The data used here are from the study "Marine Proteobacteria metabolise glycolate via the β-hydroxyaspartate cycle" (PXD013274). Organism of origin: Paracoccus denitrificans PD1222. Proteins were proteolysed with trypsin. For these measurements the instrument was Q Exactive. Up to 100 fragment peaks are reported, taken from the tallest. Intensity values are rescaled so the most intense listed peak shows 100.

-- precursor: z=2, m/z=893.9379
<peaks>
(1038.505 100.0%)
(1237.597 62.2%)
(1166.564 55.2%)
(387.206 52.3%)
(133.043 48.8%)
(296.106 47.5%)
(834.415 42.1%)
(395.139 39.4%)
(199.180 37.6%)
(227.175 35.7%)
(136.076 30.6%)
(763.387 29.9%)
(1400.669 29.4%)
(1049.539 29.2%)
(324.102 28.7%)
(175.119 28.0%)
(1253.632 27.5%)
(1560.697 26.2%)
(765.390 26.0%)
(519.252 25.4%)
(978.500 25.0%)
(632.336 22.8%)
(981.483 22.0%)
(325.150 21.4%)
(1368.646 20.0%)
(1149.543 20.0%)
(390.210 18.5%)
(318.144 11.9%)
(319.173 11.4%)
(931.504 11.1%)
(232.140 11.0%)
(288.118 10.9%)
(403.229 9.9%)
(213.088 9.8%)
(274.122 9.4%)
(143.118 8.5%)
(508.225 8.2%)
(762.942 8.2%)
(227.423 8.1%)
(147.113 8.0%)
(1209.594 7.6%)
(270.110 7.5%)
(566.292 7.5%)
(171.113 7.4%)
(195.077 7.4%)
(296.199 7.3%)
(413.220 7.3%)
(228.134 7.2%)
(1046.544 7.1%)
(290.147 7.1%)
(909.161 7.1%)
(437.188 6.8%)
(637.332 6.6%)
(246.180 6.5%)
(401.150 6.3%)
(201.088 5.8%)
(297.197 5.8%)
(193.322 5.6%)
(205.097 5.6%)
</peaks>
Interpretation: ILC(cam)YAQGFAMIEASGR, 99%
PTMs: carbamidomethylation on C3
Intensity explained: 69%
Cleavages seen: 13 of 15
Protein match: 6-phosphogluconate dehydrogenase, decarboxylating (Pden_2393, A1B4N7)
Protein positions: 327-342
Observed mass: 1785.861 Da
Order not shown by the fragments: A9-M10
Identified fragments: 133.04 is imm(C(cam)) | 136.08 is imm(Y) | 175.12 is y1 | 199.18 is a2 | 201.09 is internal EA | 205.10 is internal GF | 227.18 is b2 | 232.14 is y2 | 274.12 is internal LC(cam) | 296.11 is internal C(cam)Y-CO | 319.17 is y3 | 324.10 is internal C(cam)Y | 387.21 is b3 | 390.21 is y4 | 395.14 is internal C(cam)YA | 437.19 is internal LC(cam)Y | 508.23 is internal LC(cam)YA | 519.25 is y5 | 632.34 is y6 | 834.42 is y8 | 981.48 is y9 | 1038.51 is y10 | 1149.54 is y11-NH3 | 1166.56 is y11 | 1237.60 is y12 | 1400.67 is y13 | 1560.70 is y14
Probable co-eluting peptide: ETGMDGFANVQAYLDR, 2+, precursor 893.90. Ions: 288.12 is b3 | 290.15 is y2 | 403.23 is y3 | 566.29 is y4 | 637.33 is y5 | 765.39 is y6 | 978.50 is y8 | 1049.54 is y9 | 1253.63 is y11